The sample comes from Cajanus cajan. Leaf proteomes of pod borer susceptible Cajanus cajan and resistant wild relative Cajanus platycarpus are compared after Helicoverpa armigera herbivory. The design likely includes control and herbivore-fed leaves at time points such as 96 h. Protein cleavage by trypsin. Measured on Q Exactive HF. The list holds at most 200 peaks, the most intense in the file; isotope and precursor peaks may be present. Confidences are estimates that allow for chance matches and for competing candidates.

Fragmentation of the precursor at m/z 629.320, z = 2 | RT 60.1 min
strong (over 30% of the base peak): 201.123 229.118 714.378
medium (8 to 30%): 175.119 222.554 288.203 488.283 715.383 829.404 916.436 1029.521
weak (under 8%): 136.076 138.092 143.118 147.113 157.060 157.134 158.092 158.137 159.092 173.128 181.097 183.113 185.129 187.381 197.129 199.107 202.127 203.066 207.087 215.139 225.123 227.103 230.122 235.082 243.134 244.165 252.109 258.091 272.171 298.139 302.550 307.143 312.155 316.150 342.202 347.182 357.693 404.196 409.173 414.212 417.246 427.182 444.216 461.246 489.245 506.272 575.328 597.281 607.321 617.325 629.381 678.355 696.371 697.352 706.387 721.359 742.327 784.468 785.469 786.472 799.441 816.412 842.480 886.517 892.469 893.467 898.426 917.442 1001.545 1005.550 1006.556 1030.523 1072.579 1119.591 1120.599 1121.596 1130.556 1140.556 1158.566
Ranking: {"VELSDPEAELR": "very strong, 99%"}
Bond coverage: 10 of 10
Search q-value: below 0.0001
Measured neutral mass: 1256.625 Da
Ions assigned: 158.092 y1-NH3 | 175.119 y1 | 199.107 internal PE-CO | 201.123 a2 | 202.127 a2 13C | 203.066 internal SD | 215.139 internal EL-CO | 225.123 internal EL-H2O | 227.103 internal PE | 229.118 b2 | 230.122 b2 13C | 243.134 internal EL | 288.203 y2 | 298.139 internal PEA | 316.150 internal LSD | 342.202 b3 | 357.693 y6++ | 417.246 y3 | 427.182 internal PEAE | 488.283 y4 | 617.325 y5 | 696.371 y6-H2O | 697.352 y6-NH3 | 714.378 y6 | 715.383 y6 13C | 829.404 y7 | 898.426 y8-H2O | 916.436 y8 | 917.442 y8 13C | 1029.521 y9 | 1030.523 y9 13C | 1140.556 y10-H2O | 1158.566 y10